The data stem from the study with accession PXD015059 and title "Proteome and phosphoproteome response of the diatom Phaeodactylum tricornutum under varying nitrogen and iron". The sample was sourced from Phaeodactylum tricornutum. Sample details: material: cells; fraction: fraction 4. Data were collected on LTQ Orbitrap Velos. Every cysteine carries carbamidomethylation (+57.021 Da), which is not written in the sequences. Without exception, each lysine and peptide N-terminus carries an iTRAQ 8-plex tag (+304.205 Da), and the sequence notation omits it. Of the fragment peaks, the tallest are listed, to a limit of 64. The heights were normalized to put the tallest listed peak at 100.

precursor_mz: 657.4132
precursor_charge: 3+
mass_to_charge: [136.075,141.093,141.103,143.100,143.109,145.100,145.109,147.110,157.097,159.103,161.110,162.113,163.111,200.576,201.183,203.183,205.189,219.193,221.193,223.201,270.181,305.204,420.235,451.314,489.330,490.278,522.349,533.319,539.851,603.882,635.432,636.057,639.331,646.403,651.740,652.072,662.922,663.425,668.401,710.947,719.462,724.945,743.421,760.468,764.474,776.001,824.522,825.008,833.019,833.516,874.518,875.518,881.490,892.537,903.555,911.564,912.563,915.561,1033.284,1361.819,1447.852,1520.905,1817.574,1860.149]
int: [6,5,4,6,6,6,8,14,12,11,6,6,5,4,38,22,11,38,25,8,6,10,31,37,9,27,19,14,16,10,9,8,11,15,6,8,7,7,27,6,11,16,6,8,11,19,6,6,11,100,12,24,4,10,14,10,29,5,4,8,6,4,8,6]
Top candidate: DILKQELAK - 99%
Modified residues: only the fixed ones
Calculated monoisotopic mass: 1969.2340 Da
Precursor error: -8.2 ppm
Matched intensity: 38%
Peak identities:
- 420.24: b1
- 451.31: y1
- 522.35: y2
- 533.32: b2
- 539.85: b4²⁺
- 603.88: b5²⁺
- 635.43: y3
- 646.40: b3
- 651.74: precursor-NH3³⁺
- 652.07: precursor-NH3³⁺ isotope
- 662.92: y6²⁺
- 663.43: y6²⁺ isotope
- 668.40: b6²⁺
- 710.95: y7-NH3²⁺
- 719.46: y7²⁺
- 724.95: b7²⁺
- 760.47: b8²⁺
- 764.47: y4
- 776.00: y8²⁺
- 874.52: y5-H2O
- 875.52: y5-NH3
- 892.54: y5